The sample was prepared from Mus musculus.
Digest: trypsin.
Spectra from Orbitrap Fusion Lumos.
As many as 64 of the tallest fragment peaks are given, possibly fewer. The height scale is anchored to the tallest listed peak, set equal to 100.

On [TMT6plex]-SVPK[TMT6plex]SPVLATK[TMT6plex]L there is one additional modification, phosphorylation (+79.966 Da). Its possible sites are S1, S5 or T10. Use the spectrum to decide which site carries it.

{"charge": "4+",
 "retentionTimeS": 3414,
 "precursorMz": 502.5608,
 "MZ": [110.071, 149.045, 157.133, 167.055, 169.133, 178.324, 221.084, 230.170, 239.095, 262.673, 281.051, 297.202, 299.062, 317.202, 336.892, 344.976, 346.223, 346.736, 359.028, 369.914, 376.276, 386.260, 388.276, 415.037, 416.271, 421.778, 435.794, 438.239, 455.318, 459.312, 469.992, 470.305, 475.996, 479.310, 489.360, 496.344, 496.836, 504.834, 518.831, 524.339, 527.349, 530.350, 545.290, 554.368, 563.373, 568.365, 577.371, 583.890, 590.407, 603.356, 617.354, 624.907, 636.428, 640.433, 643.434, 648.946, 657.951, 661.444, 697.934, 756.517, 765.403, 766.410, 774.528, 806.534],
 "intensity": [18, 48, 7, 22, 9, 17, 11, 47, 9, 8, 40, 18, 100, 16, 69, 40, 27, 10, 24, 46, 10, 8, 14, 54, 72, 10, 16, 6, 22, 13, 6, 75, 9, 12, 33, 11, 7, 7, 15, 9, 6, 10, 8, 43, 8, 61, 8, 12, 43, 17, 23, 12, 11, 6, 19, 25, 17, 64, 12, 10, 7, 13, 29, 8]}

The answer is S5, corresponding to [TMT6plex]-SVPK[TMT6plex]S[Phospho]PVLATK[TMT6plex]L. Localization to S5 is in line with b1 at 317.202, b2 at 416.271 and b4²⁺ at 435.794; localization to S1 is not. y3 at 590.407, y4 at 661.444 and y5 at 774.528 can be explained by S5 but not by T10.

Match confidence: 99%
Fragment matches: b5-H3PO4²⁺ at 470.305, b2 at 416.271, y4 at 661.444, b7-H3PO4²⁺ at 568.365, tag ion at 230.170, y3 at 590.407, y2 at 489.360, y5 at 774.528, b7²⁺ at 617.354, y4-H2O at 643.434, b1 at 317.202, b4²⁺ at 435.794, b6-H3PO4²⁺ at 518.831, a2 at 388.276, b8-H3PO4²⁺ at 624.907, ATK[TMT6plex] internal at 530.350, y5-H2O at 756.517